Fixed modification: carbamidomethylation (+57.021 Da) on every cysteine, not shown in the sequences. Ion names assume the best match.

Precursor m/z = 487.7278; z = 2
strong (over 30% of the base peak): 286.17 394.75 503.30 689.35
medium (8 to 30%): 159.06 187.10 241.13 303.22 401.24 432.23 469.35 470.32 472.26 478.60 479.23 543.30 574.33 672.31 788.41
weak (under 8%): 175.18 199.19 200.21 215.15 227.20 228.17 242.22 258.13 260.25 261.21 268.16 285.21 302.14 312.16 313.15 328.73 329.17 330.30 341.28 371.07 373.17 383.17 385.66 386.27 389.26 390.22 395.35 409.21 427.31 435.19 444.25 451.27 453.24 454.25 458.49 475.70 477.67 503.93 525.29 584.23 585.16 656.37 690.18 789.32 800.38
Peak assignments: y1+ 175.18 | y2+ 303.22 | y3+ 432.23 | y4+ 503.30 | y5+ 574.33 | y6+ 689.35 | y7+ 788.41 | y7++ 394.75 | b2+ 187.10 | b3+ 286.17 | b4+ 401.24 | b5+ 472.26 | b6+ 543.30 | b7+ 672.31 | b8+ 800.38 | b3-H2O+ 268.16 | b5-H2O+ 454.25 | b6-H2O+ 525.29 | a2+ 159.06 | a3+ 258.13 | a4+ 373.17 | a5+ 444.25 | parent-H2O++ 478.60 | y6+ M+1 690.18 | y7+ M+1 789.32
First choice: DAVDAAEQR
Est. probability: 0.99
Modifications: none
Intensity explained: 79%
Bonds covered: 7 of 8
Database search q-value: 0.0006
Organism: Prymnesium parvum
Stretches of unproven order: D1-A2

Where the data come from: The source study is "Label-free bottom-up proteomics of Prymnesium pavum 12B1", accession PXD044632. The sample analysed here came from Prymnesium parvum. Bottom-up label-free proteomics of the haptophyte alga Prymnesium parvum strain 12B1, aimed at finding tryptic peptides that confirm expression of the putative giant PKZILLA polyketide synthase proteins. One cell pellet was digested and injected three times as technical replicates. The sample: strain: 12B1; material: lyophilized cell pellet; extract: tryptic peptides (urea/SDS lysate). Digest: trypsin. Run on Orbitrap Fusion, fragmented with CID. Fragment tolerance: 0.5 m/z.